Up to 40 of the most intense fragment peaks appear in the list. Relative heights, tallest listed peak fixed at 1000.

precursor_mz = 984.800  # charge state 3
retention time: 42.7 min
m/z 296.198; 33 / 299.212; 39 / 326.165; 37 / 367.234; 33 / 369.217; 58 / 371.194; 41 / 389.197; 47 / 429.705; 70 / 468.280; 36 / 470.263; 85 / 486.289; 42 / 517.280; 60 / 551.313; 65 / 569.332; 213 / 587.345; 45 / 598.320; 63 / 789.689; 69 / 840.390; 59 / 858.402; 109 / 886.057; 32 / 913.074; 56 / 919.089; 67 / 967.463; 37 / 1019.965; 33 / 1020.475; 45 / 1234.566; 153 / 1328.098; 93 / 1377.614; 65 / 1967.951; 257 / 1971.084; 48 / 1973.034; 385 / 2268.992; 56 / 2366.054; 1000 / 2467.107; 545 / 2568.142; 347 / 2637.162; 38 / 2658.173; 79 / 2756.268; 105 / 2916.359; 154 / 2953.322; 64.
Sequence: VVVSTTPDDAFEAVFTATAGDPEDGRER
Conf.: 0.90
Molecular formula: C126H194N34O48; Cleavages seen: 9 of 27; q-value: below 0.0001; Order not shown by the fragments: A10-D21, P22-D24, G25-R28
Annotation: [(2366.054, "y22"), (2467.107, "y23"), (2568.142, "y24"), (569.332, "b6-H2O"), (858.402, "y7"), (1328.098, "y25++"), (429.705, "y7++"), (1377.614, "y26++"), (517.280, "y4"), (840.390, "y7-H2O"), (2268.992, "y21"), (587.345, "b6"), (1020.475, "y19++ isotope"), (486.289, "b5"), (2637.162, "y25-H2O"), (967.463, "b10-H2O"), (468.280, "b5-H2O"), (367.234, "b4-H2O"), (1019.965, "y19++")]

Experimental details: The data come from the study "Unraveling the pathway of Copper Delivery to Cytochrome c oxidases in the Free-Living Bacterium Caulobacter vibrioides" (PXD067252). In terms of species, the sample is from Caulobacter vibrioides NA1000. The peptides come from proteins digested with trypsin. For these measurements the instrument was timsTOF Pro.